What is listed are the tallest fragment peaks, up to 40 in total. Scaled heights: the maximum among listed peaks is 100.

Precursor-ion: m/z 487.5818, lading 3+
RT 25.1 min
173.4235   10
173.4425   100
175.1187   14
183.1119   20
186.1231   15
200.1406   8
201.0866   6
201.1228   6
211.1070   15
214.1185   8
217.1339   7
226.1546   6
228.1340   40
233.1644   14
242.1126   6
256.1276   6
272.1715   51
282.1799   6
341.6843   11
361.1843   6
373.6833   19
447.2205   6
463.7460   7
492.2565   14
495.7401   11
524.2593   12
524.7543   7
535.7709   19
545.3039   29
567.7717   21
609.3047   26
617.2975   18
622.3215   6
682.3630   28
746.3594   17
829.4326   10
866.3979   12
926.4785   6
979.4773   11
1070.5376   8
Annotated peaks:
m/z 175.1187: y1 +R
m/z 609.3047: y5
m/z 746.3594: y6 +H
m/z 373.6833: y6^2
m/z 447.2205: y7^2 +F
m/z 495.7401: y8^2 +P
m/z 524.2593: y9^2 +G
m/z 567.7717: y10^2 +S
m/z 617.2975: y11^2 +V
m/z 228.1340: b2 +LN
m/z 545.3039: y5-64
m/z 682.3630: y6-64
m/z 341.6843: y6-64^2
m/z 829.4326: y7-64
m/z 926.4785: y8-64
m/z 463.7460: y8-64^2
m/z 492.2565: y9-64^2
m/z 1070.5376: y10-64
m/z 535.7709: y10-64^2
m/z 211.1070: b2-17
m/z 200.1406: a2
m/z 242.1126: internal SGP
Peptide call: LNVSGPFHSSM(ox)LR [very strong, 99%]
PTMs: oxidation on M11
Molecular formula: C63H101N19O19S
Monoisotopic mass: 1459.7242 Da
Organism: Clostridioides difficile
Measured neutral mass: 1459.724 Da
Stretches of unproven order: L1-N2, S9-L12

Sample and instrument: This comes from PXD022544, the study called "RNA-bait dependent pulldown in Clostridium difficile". Derived from Clostridioides difficile 630. Bait RNAs coupled to adaptor-biotin streptavidin Dynabeads M-270; lysate applied, washed, eluted with LDS sample buffer; LC-MS/MS on Orbitrap Fusion. Conditions of this sample: strain: 630; material: cell lysate; extract: RNA-bait pull-down eluate (streptavidin beads). The protein sample was treated with trypsin for digestion. Fragmentation: HCD; instrument: Orbitrap Fusion.